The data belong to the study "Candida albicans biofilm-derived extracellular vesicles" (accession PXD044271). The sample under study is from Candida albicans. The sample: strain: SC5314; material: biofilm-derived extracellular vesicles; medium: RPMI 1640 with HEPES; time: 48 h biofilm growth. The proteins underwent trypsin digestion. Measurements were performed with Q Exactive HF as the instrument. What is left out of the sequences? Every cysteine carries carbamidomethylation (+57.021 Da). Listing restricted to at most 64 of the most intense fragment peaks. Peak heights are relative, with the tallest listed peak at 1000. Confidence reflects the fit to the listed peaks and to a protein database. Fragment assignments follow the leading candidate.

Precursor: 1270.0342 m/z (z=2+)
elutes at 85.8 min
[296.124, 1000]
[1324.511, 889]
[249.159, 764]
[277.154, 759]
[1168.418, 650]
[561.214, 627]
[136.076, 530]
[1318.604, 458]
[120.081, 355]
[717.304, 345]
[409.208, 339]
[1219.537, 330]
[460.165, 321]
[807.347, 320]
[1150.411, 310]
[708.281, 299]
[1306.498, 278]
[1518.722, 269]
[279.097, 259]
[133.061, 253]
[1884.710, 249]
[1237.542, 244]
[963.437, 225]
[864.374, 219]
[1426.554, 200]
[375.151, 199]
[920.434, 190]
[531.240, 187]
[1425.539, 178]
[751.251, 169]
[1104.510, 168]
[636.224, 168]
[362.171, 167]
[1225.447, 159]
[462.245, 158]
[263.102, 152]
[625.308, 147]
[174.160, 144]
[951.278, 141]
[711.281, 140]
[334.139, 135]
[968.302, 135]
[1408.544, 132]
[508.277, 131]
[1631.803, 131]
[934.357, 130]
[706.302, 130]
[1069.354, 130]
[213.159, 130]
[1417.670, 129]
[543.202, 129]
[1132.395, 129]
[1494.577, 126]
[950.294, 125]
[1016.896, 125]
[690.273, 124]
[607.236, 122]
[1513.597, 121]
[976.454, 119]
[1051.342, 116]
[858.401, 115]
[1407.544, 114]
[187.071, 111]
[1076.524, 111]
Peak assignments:
  133.061 y(1)
  296.124 y(2)
  409.208 y(3)
  508.277 y(4)
  263.102 b(2)
  636.224 b(6)
  751.251 b(7)
  968.302 b(9)
  1069.354 b(10)
  1168.418 b(11)
  1225.447 b(12)
  1324.511 b(13)
  1884.710 b(19)
  279.097 y(2)-17
  950.294 b(9)-18
  951.278 b(9)-17
  1051.342 b(10)-18
  1150.411 b(11)-18
  1306.498 b(13)-18
  1407.544 b(14)-18
  1494.577 b(15)-18
  187.071 int(GE)
  213.159 int(VL)
  249.159 int(LY-28)
  277.154 int(LY)
  334.139 int(ADF)
  362.171 int(DFV)
  375.151 int(TSGE)
  120.081 imm F
  136.076 imm Y
  1408.544 b(14)-18 13C
Potential peptides:
#1 FN[Deamidated]GNSDDGCTVGVTSGEADFVLYN [strong, 90%]
Elemental formula: C107H155N27O43S
Theoretical neutral mass: 2538.0493 Da
Mass error: +1.8 ppm
Intensity explained: 57%
Bonds covered: 13 of 23
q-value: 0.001
Taxon: Candida albicans
Precursor neutral mass: 2538.054 Da
Residues the ladder does not order: F1-N2, G3-D6, G8-C9, T14-D19